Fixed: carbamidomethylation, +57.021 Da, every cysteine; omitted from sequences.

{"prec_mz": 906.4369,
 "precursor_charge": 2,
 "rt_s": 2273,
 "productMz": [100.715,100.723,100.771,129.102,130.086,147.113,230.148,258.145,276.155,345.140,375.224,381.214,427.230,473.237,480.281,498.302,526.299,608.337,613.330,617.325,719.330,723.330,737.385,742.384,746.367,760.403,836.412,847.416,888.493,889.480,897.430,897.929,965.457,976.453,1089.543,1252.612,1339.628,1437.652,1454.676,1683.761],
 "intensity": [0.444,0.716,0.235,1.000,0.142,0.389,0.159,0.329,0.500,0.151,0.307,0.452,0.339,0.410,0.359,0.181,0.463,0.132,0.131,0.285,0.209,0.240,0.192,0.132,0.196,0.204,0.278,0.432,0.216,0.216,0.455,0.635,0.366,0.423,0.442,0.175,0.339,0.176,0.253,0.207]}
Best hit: KTQDSYLETENQVEK
Confidence: 0.99
Monoisotopic mass: 1810.8585 Da
Precursor error: +0.4 ppm
Explained intensity: 66%
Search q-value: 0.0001
Matched peaks:
129.102 → y1-H2O
130.086 → y1-NH3
147.113 → y1
230.148 → b2
258.145 → y2-H2O
276.155 → y2
345.140 → internal TQD
375.224 → y3
473.237 → b4
617.325 → y5
719.330 → b12^2+
723.330 → b6
746.367 → y6
836.412 → b7
847.416 → y7
897.430 → prec-H2O^2+
897.929 → prec-NH3^2+
965.457 → b8
976.453 → y8
1089.543 → y9
1252.612 → y10
1339.628 → y11
1437.652 → b12
1454.676 → y12
1683.761 → y14

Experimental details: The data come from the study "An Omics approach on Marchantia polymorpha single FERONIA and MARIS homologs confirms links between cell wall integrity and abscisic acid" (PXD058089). In terms of species, the sample is from Marchantia polymorpha. Digestion enzyme: trypsin. MS2 spectra: HCD, acquired on Q Exactive Plus.